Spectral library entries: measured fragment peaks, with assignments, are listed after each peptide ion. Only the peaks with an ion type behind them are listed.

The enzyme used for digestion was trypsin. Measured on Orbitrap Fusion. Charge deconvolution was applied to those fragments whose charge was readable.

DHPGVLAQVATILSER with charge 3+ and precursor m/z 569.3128
#1 [101.071,13] immonium Q
#2 [175.119,64] y1
#3 [253.093,37] b2
#4 [254.150,33] int PGV
#5 [391.196,29] y3
#6 [504.278,100] y4
#7 [506.235,33] b5
#8 [617.361,39] y5
#9 [619.317,48] b6
#10 [690.359,39] b7
#11 [718.409,88] y6
#12 [771.429,16] y7-18
#13 [789.442,81] y7
#14 [818.410,96] b8
#15 [888.514,23] y8
Conf.: 0.99

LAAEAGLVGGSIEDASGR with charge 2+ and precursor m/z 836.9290
#1 [175.119,9] y1
#2 [185.128,22] b2
#3 [256.165,15] b3
#4 [390.210,19] y4
#5 [513.270,15] b6
#6 [891.399,13] y9
#7 [948.439,100] y10
#8 [1047.499,46] y11
#9 [1160.580,9] y12
#10 [1217.605,26] y13
#11 [1288.639,10] y14
Conf.: 0.99